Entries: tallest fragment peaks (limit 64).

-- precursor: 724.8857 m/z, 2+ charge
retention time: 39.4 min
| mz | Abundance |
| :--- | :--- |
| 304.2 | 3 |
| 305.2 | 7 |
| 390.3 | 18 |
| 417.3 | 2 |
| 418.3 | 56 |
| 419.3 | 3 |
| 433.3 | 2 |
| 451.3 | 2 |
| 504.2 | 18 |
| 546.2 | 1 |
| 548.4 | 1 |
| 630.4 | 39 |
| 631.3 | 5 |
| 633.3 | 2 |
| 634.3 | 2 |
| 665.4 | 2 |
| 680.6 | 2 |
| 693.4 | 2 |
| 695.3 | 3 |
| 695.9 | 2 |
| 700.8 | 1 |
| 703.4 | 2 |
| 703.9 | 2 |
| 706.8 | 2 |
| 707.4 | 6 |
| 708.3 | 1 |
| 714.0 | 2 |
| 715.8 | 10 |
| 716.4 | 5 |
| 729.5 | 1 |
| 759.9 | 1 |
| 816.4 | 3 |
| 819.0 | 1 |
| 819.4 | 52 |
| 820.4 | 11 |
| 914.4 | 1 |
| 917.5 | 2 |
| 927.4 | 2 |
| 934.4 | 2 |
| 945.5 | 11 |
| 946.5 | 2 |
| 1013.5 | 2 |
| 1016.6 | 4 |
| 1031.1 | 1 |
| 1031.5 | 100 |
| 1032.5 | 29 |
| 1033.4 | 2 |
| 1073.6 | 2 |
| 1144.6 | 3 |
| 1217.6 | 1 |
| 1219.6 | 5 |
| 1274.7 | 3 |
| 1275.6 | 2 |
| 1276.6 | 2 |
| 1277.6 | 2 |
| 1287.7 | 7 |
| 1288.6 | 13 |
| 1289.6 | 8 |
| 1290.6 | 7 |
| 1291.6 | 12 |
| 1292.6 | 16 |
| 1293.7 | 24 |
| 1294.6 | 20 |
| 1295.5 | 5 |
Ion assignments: a1 (390.3), b1 (418.3), b1 M+1 (419.3), y5 (433.3), y6 (504.2), b3 (630.4), b3 M+1 (631.3), y7 (633.3), y8-NH3 (703.4), parent-H2O++ (715.8), b4 (729.5), b5 (816.4), y9 (819.4), y9 M+1 (820.4), b6 (945.5), b6 M+1 (946.5), b7 (1016.6), y11 (1031.5), y11 M+1 (1032.5), b8 (1073.6), b11 (1274.7), b11 M+1 (1275.6)
Sequences that fit:
* [TMTpro]-LPDVSEAGGSGR (confidence 99%)
Modifications: a TMTpro tag on the N-terminus
Formula: C54[13C]7H102N16[15N]2O22
Calculated monoisotopic mass: 1447.7592 Da
Precursor mass error: -1.6 ppm
Intensity explained: 66%
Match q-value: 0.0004
Source protein: F-BAR domain only protein 1 (FCHO1, O14526)
Taxon: Homo sapiens
Precursor neutral mass: 1447.757 Da
Order taken from the database: P2-D3, G9-G11

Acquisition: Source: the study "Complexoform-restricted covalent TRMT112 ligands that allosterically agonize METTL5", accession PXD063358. The sample is from Homo sapiens. Conditions of this sample: strain: Ramos; material: cells; extract: streptavidin enrichment of probe-labelled proteins (protein-directed ABPP); method: TMT multiplex, MS3, Orbitrap; multiplexed conditions: DMSO or competitors FWG-1A, FWG-1B, FWG-2A, FWG-2B (50 µM, 3 h) followed by alkyne probes FWG-3A, FWG-3B, FWG-4A, FWG-4B (10 µM, 1 h); fraction: 05. The protein sample was treated with trypsin for digestion. The peptide ions were fragmented by CID. Fragment tolerance: 0.5 m/z.